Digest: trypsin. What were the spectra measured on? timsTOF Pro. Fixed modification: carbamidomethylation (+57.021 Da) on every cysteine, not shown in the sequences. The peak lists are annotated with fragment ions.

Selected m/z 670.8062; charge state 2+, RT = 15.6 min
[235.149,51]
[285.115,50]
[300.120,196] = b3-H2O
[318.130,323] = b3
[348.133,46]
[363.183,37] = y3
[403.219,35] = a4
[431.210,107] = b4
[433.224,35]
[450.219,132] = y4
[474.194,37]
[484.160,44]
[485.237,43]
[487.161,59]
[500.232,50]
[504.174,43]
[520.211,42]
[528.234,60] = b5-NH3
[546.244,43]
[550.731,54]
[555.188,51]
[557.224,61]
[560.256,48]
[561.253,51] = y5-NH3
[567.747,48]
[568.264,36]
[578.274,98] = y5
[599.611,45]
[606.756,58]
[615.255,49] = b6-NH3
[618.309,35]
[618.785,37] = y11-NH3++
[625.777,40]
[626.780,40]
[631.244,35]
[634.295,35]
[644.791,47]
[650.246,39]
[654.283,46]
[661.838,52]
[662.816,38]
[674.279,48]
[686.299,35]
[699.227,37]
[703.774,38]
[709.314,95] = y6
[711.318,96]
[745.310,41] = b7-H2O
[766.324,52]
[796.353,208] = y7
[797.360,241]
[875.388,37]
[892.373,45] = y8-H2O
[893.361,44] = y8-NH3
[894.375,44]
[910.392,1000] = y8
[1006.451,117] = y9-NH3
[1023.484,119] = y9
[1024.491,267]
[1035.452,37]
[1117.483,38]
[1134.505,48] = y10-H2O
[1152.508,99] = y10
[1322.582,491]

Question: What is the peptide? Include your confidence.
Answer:
1. STELNSMQSESK: secure, 99%

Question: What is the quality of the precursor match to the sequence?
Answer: Theoretical m/z 670.8036; mass error +3.9 ppm.

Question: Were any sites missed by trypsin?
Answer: None were missed.